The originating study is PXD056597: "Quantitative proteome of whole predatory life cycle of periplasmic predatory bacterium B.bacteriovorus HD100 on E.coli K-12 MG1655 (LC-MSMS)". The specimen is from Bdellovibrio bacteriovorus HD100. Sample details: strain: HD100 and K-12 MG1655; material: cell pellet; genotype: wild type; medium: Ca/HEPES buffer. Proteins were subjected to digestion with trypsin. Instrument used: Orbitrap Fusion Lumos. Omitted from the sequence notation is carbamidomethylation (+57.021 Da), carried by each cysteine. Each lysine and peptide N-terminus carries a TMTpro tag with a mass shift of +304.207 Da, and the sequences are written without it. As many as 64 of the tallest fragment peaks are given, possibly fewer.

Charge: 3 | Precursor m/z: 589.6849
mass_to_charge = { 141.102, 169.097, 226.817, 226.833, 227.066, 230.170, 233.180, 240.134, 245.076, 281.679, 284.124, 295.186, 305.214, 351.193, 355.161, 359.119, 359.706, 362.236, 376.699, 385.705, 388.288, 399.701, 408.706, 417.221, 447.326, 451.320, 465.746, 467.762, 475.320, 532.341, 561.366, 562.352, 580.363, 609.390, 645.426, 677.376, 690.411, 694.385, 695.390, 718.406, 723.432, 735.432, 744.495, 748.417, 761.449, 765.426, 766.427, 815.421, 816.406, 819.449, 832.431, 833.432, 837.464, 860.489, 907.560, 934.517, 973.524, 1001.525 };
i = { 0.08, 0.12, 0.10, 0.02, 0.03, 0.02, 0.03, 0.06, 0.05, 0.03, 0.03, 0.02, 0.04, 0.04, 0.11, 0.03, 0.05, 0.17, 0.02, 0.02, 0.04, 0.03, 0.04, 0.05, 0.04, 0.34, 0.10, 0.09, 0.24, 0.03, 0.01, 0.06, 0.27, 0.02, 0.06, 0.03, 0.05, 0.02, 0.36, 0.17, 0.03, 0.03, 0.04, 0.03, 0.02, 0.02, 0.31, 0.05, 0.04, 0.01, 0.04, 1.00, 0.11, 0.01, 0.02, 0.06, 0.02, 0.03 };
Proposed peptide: GAVIVYHNGTK
How sure: 90%
Molecular formula: C68[13C]14H133N17[15N]4O21
Theoretical neutral mass: 1766.0336 Da
Backbone bonds with an ion: 8 of 10
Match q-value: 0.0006
Protein: Peptidase C39-like domain-containing protein (Bd1053, Q6MP16)
Species: Bdellovibrio bacteriovorus
Measured neutral mass: 1766.033 Da
Order not fixed by the main ion series: A2-V3, G9-T10
Fragment assignments: intact tag (305.214), b1 (362.236), y1 (451.320), b3 (532.341), y3 (609.390), b4 (645.426), y4 (723.432), b5 (744.495), y5 (860.489), b6 (907.560)
Probably co-isolated: GLNEDPAADEK, 3+, precursor 589.65. Ions: b2 (475.320), y2 (580.363), y3 (695.390), b4 (718.406), y4 (766.427), b5 (833.432), y5 (837.464), y6 (934.517), b7 (1001.525)